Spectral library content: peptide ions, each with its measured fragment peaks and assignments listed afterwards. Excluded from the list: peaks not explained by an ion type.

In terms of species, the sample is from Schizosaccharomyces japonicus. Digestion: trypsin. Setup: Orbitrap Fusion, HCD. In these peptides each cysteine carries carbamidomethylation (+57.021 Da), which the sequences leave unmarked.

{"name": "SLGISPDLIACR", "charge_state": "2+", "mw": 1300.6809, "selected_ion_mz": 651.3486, "mz": [173.128, 201.123, 258.144, 343.233, 371.229, 406.185, 422.719, 458.259, 466.237, 519.269, 632.353, 642.338, 747.381, 844.432, 931.464, 1044.546, 1101.569], "rel": [0.16, 0.10, 0.25, 0.14, 0.04, 0.06, 0.09, 0.05, 0.07, 0.06, 0.19, 0.04, 0.07, 0.65, 1.00, 0.05, 0.29], "assignment": ["a2", "b2", "b3", "a4", "b4", "y3", "y7++", "b5", "y8++", "y4", "y5", "parent-H2O++", "y6", "y7", "y8", "y9", "y10"]}
Confidence: near certain, 99%

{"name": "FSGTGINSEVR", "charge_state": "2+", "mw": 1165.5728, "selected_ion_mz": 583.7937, "mz": [120.080, 207.112, 235.107, 274.119, 274.189, 457.736, 490.265, 501.255, 587.277, 604.306, 717.386, 774.411, 875.458, 914.461, 932.480, 1001.511, 1019.511], "rel": [0.27, 0.27, 0.16, 0.15, 0.09, 0.16, 0.14, 0.10, 0.08, 0.66, 0.16, 0.83, 0.25, 0.07, 1.00, 0.11, 0.51], "assignment": ["imm. F", "a2", "b2", "b3-H2O", "y2", "y9-H2O++", "y4", "y10-H2O++", "y5-NH3", "y5", "y6", "y7", "y8", "y9-H2O", "y9", "y10-H2O", "y10"]}
Confidence: near certain, 99%

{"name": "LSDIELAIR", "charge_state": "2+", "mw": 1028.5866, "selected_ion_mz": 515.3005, "mz": [173.127, 175.118, 183.112, 201.122, 229.117, 288.203, 298.139, 316.150, 359.240, 401.237, 429.235, 445.190, 472.323, 558.280, 583.354, 601.367, 714.450, 829.477, 898.499, 916.509], "rel": [0.19, 0.05, 0.02, 0.21, 0.02, 0.02, 0.13, 0.22, 0.10, 0.06, 0.03, 0.04, 0.27, 0.03, 0.05, 0.82, 0.44, 1.00, 0.13, 0.98], "assignment": ["a2", "y1", "b2-H2O", "b2", "internal DI", "y2", "b3-H2O", "b3", "y3", "a4", "b4", "internal SDIE", "y4", "b5", "y5-H2O", "y5", "y6", "y7", "y8-H2O", "y8"]}
Confidence: near certain, 99%

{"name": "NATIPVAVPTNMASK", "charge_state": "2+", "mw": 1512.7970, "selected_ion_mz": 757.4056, "mz": [158.092, 169.133, 186.087, 197.128, 259.139, 268.166, 269.124, 287.135, 367.233, 382.208, 400.217, 550.266, 557.799, 614.338, 748.367, 847.434, 918.471, 1017.540, 1097.563, 1114.591, 1227.678], "rel": [0.01, 0.01, 0.05, 0.02, 0.02, 0.02, 0.35, 0.08, 0.03, 0.21, 0.02, 0.01, 0.07, 0.02, 0.37, 0.07, 0.11, 0.03, 0.03, 1.00, 0.04], "assignment": ["a2", "internal PV-CO", "b2", "internal PV", "a3", "internal PVA", "b3-H2O", "b3", "internal PVAV", "b4-H2O", "b4", "y5", "y11++", "y12++", "y7", "y8", "y9", "y10", "y11-NH3", "y11", "y12"]}
Confidence: near certain, 99%

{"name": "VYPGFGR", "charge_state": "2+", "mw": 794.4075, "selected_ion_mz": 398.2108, "mz": [120.080, 127.086, 136.075, 155.081, 175.118, 215.114, 232.140, 235.144, 263.138, 267.145, 302.150, 359.171, 362.183, 379.208, 436.230, 516.256, 533.282, 696.346], "rel": [0.01, 0.01, 0.25, 0.04, 0.03, 0.02, 0.01, 0.29, 0.03, 0.23, 0.02, 0.01, 0.01, 0.08, 0.38, 0.07, 1.00, 0.02], "assignment": ["imm. F", "internal PG-CO", "imm. Y", "internal PG", "y1", "y2-NH3", "y2", "a2", "b2", "y5++", "internal PGF", "internal PGFG", "y3-NH3", "y3", "y4", "y5-NH3", "y5", "y6"]}
Confidence: near certain, 99%

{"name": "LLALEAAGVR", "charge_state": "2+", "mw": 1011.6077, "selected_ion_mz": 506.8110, "mz": [199.180, 227.175, 298.214, 402.249, 473.284, 602.326, 715.410, 786.446, 899.523], "rel": [0.21, 0.17, 0.11, 0.11, 0.25, 0.29, 0.25, 1.00, 0.17], "assignment": ["a2", "b2", "b3", "y4", "y5", "y6", "y7", "y8", "y9"]}
Confidence: near certain, 99%